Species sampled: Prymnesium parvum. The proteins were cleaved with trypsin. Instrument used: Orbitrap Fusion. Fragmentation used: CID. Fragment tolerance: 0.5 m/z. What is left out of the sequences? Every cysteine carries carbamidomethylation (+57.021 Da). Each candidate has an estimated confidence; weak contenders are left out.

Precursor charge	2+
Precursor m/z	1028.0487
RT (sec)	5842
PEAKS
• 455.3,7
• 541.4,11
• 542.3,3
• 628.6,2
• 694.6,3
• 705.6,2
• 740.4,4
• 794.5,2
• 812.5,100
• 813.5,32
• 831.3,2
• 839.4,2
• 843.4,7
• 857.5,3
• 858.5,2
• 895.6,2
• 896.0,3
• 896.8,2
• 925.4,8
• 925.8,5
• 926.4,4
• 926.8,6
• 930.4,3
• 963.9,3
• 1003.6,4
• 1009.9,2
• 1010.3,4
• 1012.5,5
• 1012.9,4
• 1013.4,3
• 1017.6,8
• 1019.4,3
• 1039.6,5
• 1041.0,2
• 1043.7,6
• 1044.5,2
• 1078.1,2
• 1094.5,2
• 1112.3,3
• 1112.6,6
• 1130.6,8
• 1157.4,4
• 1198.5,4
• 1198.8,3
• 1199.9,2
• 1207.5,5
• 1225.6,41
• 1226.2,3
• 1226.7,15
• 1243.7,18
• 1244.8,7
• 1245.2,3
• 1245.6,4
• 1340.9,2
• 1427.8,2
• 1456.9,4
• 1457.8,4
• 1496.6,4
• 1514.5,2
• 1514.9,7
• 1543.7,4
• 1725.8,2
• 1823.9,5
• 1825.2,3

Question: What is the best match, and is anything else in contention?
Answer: VSLIVSEEGESLPSSPLVGR [confident, 99%]

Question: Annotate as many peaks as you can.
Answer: y5+ = 541.4, y5+ M+1 = 542.3, y6+ = 628.6, y8-H2O+ = 794.5, y8+ = 812.5, y8+ M+1 = 813.5, b8-H2O+ = 839.4, b8+ = 857.5, y9+ = 925.4, y10+ = 1012.5, b10+ = 1043.7, b10+ M+1 = 1044.5, b11-H2O+ = 1112.6, b11+ = 1130.6, y12+ = 1198.8, y12+ M+1 = 1199.9, b12-H2O+ = 1225.6, b12+ = 1243.7, b12+ M+1 = 1244.8, b13+ = 1340.9, b14+ = 1427.8, y14+ = 1456.9, y14+ M+1 = 1457.8, b15-H2O+ = 1496.6, b15+ = 1514.9, y15+ = 1543.7, b18+ = 1823.9

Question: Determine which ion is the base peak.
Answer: The signal at m/z 812.5 corresponds to y8+, namely the last 8 residues (PSSPLVGR), charge 1+.

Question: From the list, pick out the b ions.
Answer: b8, b10, b11, b12, b13, b14, b15 and b18.